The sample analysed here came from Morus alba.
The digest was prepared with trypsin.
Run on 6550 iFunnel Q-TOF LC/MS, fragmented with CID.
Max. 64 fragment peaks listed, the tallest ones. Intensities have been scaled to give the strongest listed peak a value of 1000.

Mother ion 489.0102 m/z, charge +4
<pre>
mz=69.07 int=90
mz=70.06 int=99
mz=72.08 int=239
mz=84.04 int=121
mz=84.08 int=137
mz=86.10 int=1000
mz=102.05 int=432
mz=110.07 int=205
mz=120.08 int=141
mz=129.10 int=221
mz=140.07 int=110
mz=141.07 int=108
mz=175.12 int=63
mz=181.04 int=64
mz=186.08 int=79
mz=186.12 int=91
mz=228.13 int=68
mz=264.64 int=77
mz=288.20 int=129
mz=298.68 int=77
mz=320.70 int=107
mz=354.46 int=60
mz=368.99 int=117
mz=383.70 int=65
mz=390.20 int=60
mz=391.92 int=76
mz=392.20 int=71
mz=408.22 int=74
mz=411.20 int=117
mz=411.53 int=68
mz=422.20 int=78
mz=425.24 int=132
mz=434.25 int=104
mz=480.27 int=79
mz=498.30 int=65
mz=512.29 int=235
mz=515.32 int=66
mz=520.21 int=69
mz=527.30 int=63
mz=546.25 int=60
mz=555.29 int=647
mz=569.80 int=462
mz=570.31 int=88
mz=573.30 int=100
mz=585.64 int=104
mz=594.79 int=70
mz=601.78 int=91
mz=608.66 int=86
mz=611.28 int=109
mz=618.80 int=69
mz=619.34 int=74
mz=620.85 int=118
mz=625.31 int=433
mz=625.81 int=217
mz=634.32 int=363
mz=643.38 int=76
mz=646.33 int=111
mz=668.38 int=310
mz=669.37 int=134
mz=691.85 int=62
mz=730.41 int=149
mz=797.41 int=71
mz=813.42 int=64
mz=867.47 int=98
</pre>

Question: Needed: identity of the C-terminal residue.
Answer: Residue: arginine (R).

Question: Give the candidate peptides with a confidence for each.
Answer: EAKPFIEDGVHSQNLIR
Match probability: 99%

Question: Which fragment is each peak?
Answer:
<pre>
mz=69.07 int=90 none
mz=70.06 int=99 immonium P
mz=72.08 int=239 immonium V
mz=84.04 int=121 immonium E-H2O
mz=84.08 int=137 immonium K-NH3
mz=86.10 int=1000 immonium L/I
mz=102.05 int=432 a1
mz=110.07 int=205 immonium H
mz=120.08 int=141 immonium F
mz=129.10 int=221 none
mz=140.07 int=110 none
mz=141.07 int=108 none
mz=175.12 int=63 y1
mz=181.04 int=64 none
mz=186.08 int=79 none
mz=186.12 int=91 none
mz=228.13 int=68 NL internal
mz=264.64 int=77 none
mz=288.20 int=129 y2
mz=298.68 int=77 none
mz=320.70 int=107 none
mz=354.46 int=60 none
mz=368.99 int=117 none
mz=383.70 int=65 none
mz=390.20 int=60 none
mz=391.92 int=76 none
mz=392.20 int=71 none
mz=408.22 int=74 b7++
mz=411.20 int=117 none
mz=411.53 int=68 none
mz=422.20 int=78 none
mz=425.24 int=132 y7-H2O++
mz=434.25 int=104 y7++
mz=480.27 int=79 none
mz=498.30 int=65 y4-NH3
mz=512.29 int=235 y9++
mz=515.32 int=66 y4
mz=520.21 int=69 none
mz=527.30 int=63 none
mz=546.25 int=60 none
mz=555.29 int=647 b5-H2O
mz=569.80 int=462 y10++
mz=570.31 int=88 none
mz=573.30 int=100 b5
mz=585.64 int=104 none
mz=594.79 int=70 none
mz=601.78 int=91 none
mz=608.66 int=86 y16+++
mz=611.28 int=109 none
mz=618.80 int=69 none
mz=619.34 int=74 none
mz=620.85 int=118 none
mz=625.31 int=433 y11-H2O++
mz=625.81 int=217 y11-NH3++
mz=634.32 int=363 y11++
mz=643.38 int=76 y5
mz=646.33 int=111 none
mz=668.38 int=310 b6-H2O
mz=669.37 int=134 b6-NH3
mz=691.85 int=62 none
mz=730.41 int=149 y6
mz=797.41 int=71 b7-H2O
mz=813.42 int=64 none
mz=867.47 int=98 y7
</pre>

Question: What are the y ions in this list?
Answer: y1, y2, y4, y5, y6, y7, y9, y10, y11 and y16.

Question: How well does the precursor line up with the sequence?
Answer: The calculated m/z comes out at 489.0102, for an error of +0.1 ppm.